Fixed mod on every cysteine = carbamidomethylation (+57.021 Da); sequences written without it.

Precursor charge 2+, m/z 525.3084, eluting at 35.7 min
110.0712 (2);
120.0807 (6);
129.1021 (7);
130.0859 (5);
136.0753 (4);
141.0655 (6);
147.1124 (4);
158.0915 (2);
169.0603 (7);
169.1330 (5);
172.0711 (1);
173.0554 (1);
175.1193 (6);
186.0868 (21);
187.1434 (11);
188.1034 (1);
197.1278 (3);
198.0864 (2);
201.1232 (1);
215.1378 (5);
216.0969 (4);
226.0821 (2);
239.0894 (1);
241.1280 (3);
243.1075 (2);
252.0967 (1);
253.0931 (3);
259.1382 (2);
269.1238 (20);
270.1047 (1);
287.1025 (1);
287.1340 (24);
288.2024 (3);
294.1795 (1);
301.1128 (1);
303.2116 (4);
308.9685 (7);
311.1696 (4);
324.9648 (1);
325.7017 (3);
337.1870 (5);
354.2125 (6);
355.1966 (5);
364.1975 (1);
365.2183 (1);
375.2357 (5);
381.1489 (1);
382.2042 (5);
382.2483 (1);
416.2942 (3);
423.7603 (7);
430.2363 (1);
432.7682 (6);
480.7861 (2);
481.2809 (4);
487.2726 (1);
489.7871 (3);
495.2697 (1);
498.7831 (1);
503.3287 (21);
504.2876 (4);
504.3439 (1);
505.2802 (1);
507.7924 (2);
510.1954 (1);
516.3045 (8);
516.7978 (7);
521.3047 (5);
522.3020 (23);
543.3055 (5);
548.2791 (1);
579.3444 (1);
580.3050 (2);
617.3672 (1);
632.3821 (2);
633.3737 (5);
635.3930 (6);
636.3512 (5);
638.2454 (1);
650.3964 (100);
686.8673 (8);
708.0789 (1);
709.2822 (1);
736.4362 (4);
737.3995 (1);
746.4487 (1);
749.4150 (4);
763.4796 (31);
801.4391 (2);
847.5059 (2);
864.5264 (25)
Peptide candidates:
1. ANTIFSLRK, probability 99%
Modifications: none | Molecular formula: C47H80N14O13 | Share of listed intensity explained: 69% | Protein: Caspase recruitment domain-containing protein 9 (CARD9, Q9H257) | Location: 298-306 | Species: Homo sapiens | Order not shown by the fragments: none
Ion assignments:
imm F: 120.0807
y1-H2O: 129.1021
y1-NH3: 130.0859
y1: 147.1124
a2: 158.0915
b2-NH3: 169.0603
b2: 186.0868
int. TI-CO: 187.1434
int. NT-CO: 188.1034
int. TI-H2O: 197.1278
int. NT-H2O: 198.0864
int. SL: 201.1232
int. TI: 215.1378
int. NT: 216.0969
a3: 259.1382
b3-H2O: 269.1238
b3-NH3: 270.1047
b3: 287.1340
y2: 303.2116
y5++: 325.7017
b4-H2O: 382.2042
y3: 416.2942
y7-H2O++: 423.7603
y7++: 432.7682
y8-H2O++: 480.7861
y8++: 489.7871
y4: 503.3287
int. FSLR: 504.2876
precursor-H2O++: 516.3045
precursor-NH3++: 516.7978
y5-H2O: 632.3821
y5-NH3: 633.3737
y5: 650.3964
y6-NH3: 746.4487
y6: 763.4796
y7-NH3: 847.5059
y7: 864.5264

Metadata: The sample was taken from Homo sapiens. Ion dissociation was performed by HCD.